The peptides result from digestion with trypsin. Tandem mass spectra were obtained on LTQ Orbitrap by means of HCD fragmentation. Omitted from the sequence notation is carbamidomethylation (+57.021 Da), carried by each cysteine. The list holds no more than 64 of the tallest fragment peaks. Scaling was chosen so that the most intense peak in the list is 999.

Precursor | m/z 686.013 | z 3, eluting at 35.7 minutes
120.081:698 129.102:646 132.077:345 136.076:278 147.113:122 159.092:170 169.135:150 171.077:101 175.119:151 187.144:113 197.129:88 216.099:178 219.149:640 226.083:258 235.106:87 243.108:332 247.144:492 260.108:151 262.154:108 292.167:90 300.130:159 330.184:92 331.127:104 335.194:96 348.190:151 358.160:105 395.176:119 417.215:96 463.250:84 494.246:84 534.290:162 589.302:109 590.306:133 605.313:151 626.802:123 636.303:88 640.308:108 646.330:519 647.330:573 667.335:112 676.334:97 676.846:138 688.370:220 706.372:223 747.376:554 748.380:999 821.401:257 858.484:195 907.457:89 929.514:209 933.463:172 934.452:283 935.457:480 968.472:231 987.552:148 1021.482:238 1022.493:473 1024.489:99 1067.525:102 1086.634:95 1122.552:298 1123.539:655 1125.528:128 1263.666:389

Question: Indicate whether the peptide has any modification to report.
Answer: None to report.

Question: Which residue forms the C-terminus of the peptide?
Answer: K (lysine).

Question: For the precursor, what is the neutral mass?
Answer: Taking the proton mass 1.00728 off the m/z and then multiplying by 3 gives 2055.017 Da.

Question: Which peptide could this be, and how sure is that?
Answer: NQGMAYKPVVFDTAAQTSK
Assignment confidence: 99%

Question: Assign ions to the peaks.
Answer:
* 147.113 = y1 +K
* 335.194 = y3 +TS
* 463.250 = y4 +Q
* 534.290 = y5 +A
* 706.372 = y7 +TA
* 821.401 = y8 +D
* 968.472 = y9 +F
* 1067.525 = y10 +V
* 1263.666 = y12 +PV
* 907.457 = y17++
* 605.313 = y17+++
* 243.108 = b2 +NQ
* 300.130 = b3 +G
* 129.102 = y1-H2O
* 159.092 = y3-H2O++
* 688.370 = y7-H2O
* 226.083 = b2-NH3
* 260.108 = int. GMA
* 494.246 = int. MAYK
* 120.081 = imm F
* 136.076 = imm Y